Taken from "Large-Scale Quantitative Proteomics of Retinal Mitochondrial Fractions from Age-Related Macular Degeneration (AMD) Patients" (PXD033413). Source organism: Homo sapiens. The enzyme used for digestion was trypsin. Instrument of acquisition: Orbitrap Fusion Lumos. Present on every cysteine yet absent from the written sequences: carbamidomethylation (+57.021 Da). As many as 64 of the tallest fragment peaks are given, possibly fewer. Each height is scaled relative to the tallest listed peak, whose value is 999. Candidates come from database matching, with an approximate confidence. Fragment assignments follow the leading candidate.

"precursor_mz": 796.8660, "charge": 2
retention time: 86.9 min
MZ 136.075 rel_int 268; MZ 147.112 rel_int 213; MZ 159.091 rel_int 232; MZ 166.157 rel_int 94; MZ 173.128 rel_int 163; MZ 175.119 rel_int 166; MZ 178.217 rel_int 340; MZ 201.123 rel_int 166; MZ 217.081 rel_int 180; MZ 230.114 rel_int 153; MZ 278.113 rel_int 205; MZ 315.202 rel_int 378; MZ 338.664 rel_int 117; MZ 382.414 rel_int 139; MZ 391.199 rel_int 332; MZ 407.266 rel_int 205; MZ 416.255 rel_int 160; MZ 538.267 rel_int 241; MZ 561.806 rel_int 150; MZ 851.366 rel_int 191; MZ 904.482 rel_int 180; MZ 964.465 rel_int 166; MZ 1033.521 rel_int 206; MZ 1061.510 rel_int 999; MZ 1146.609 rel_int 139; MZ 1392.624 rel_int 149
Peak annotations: 175.119 is y1 +R, 851.366 is y7, 964.465 is y8 +L, 1061.510 is y9 +P, 1392.624 is y12 +DDT, 201.123 is b2 +IS, 173.128 is a2
Ranked matches:
1. ISDDTPLEMMTSPR 90%
Formula: C65H109N17O25S2; Calculated mass: 1591.7222 Da; Share of listed intensity explained: 34%; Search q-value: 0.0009; Protein's organism: Homo sapiens; Precursor neutral mass: 1591.717 Da